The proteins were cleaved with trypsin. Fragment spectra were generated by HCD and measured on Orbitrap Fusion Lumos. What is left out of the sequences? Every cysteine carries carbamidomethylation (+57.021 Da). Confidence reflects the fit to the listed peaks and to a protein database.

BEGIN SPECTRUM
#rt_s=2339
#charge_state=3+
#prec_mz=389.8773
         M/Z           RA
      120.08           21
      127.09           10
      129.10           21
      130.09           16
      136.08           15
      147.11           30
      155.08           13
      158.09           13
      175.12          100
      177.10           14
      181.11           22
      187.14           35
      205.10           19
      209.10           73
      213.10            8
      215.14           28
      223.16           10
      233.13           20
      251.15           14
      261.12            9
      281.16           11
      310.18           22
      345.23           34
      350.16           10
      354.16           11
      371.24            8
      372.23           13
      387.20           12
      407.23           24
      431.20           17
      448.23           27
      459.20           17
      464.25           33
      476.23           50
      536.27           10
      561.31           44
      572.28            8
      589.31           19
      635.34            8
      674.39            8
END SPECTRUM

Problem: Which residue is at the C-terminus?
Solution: K, lysine.

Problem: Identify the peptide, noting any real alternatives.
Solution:
  ENLHLPGPYK (prob. 0.99)

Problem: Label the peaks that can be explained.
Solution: 129.10 y1-H2O+; 130.09 y1-NH3+; 136.08 Y immonium; 147.11 y1+; 281.16 y5++; 310.18 y2+; 407.23 y3+; 464.25 y4+; 476.23 b4-H2O+; 561.31 y5+; 589.31 b5-H2O+; 674.39 y6+

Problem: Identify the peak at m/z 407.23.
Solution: The identity of the m/z 407.23 peak is y3+: the last 3 residues (PYK), charge 1+.

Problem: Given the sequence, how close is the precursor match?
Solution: A theoretical m/z of 389.8767 puts the error at +1.4 ppm.

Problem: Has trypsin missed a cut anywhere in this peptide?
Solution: None present.